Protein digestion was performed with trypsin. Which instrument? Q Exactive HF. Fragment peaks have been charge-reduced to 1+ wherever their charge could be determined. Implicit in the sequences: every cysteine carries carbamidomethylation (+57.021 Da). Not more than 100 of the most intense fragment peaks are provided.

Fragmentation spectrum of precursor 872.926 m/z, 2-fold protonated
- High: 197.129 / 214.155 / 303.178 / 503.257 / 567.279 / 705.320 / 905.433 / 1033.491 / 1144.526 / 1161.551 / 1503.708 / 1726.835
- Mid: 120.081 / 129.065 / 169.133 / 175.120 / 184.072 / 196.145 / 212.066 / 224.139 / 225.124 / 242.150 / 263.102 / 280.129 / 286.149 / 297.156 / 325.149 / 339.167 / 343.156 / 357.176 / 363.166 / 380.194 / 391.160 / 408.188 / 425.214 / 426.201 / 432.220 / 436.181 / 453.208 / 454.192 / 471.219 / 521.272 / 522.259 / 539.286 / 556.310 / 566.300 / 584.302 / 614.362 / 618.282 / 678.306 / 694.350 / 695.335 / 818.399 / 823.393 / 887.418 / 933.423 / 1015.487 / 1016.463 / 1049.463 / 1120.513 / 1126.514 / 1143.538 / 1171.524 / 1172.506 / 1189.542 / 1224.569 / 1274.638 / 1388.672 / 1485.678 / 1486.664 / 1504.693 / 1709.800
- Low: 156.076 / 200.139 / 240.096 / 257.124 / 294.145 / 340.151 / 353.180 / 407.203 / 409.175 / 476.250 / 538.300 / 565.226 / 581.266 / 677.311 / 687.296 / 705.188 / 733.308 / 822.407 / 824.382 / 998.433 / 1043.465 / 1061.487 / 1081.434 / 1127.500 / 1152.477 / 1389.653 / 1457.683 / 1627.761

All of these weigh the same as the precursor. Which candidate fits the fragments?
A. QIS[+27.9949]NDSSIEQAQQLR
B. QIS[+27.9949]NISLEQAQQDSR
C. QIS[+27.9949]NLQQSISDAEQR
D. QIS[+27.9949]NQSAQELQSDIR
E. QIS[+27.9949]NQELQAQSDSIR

The answer is QIS[+27.9949]NLQQSISDAEQR, option C.

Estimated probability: 90%
Fragment ions:
- y1, 175.12
- y2, 303.18
- y3, 432.22
- y4, 503.26
- y5, 618.28
- y6, 705.32
- y7, 818.40
- y8, 905.43
- y9, 1033.49
- y10, 1161.55
- y11, 1274.64
- y12, 1388.67
- y13, 1503.71
- b2, 242.15
- b3, 357.18
- b4, 471.22
- b5, 584.30
- y2-NH3, 286.15
- y6-H2O, 687.30
- y8-H2O, 887.42
- y9-H2O, 1015.49
- y9-NH3, 1016.46
- y10-H2O, 1143.54
- y10-NH3, 1144.53
- y13-H2O, 1485.68
- y13-NH3, 1486.66
- b2-H2O, 224.14
- b2-NH3, 225.12
- b3-H2O, 339.17
- b3-NH3, 340.15
- b4-H2O, 453.21
- b4-NH3, 454.19
- b5-H2O, 566.30
- b5-NH3, 567.28
- b6-H2O, 694.35
- b6-NH3, 695.34
- b7-H2O, 822.41
- b7-NH3, 823.39
- a2, 214.16
- a5, 556.31
- internal-QQ, 257.12